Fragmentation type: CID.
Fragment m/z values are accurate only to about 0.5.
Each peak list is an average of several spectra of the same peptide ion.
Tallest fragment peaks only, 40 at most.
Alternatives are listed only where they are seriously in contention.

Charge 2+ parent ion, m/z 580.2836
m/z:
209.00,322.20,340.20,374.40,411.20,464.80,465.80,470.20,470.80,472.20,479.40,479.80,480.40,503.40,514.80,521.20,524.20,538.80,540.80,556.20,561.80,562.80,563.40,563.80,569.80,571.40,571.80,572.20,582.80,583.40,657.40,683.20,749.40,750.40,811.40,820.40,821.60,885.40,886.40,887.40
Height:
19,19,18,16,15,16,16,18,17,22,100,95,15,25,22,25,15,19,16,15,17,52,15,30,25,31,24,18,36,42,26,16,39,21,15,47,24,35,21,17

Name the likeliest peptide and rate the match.
1. MAHAMDEVKK [almost certain, 99%]

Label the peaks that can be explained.
374.40 is y3 | 503.40 is y4 | 749.40 is y6 | 820.40 is y7 | 479.40 is y8^2 | 514.80 is y9^2 | 340.20 is b3 | 411.20 is b4 | 657.40 is b6 | 885.40 is b8 | 322.20 is b3-18 | 524.20 is b5-18 | 571.40 is precursor-18^2 | 750.40 is y6 isotope | 821.60 is y7 isotope | 886.40 is b8 isotope